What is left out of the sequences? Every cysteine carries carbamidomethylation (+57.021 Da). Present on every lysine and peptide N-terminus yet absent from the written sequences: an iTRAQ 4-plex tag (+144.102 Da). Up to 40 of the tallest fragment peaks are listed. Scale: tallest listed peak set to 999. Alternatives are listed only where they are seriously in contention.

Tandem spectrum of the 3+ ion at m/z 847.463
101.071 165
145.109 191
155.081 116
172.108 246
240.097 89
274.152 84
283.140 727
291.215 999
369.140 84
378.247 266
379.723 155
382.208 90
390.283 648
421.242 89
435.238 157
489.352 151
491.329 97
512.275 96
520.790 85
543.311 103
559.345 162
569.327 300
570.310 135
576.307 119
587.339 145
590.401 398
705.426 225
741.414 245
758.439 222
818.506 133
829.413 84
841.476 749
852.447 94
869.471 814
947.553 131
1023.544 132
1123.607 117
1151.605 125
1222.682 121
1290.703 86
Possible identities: {"RGAGTPGQPGQVSQQELDTVVK": "firm, 99%"}
Mods: only the fixed ones; Formula: C102[13C]6H182N32[15N]2O36; Theoretical neutral mass: 2539.3598 Da; Matched intensity: 81%; Bonds covered: 13 of 21; Protein's organism: Mus musculus; Precursor neutral mass: 2539.367 Da
Peak labels: 291.22 y1; 390.28 y2; 489.35 y3; 590.40 y4; 705.43 y5; 818.51 y6; 947.55 y7; 1290.70 y10; 587.34 b5; 741.41 b7; 869.47 b8; 435.24 b8++; 1023.54 b10; 512.28 b10++; 1151.61 b11; 576.31 b11++; 569.33 b5-H2O; 570.31 b5-NH3; 852.45 b8-NH3; 559.35 a5; 841.48 a8; 1123.61 a11; 155.08 int PG; 283.14 int PGQ; 382.21 int PGQV; 101.07 Imm-Q; 145.11 whole tag

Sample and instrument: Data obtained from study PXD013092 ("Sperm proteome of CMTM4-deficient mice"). The sample was taken from Mus musculus. Sample details: material: sperm; itraq mix: Cmtm4 knockout and wild type. The proteins underwent trypsin digestion. Run on Q Exactive.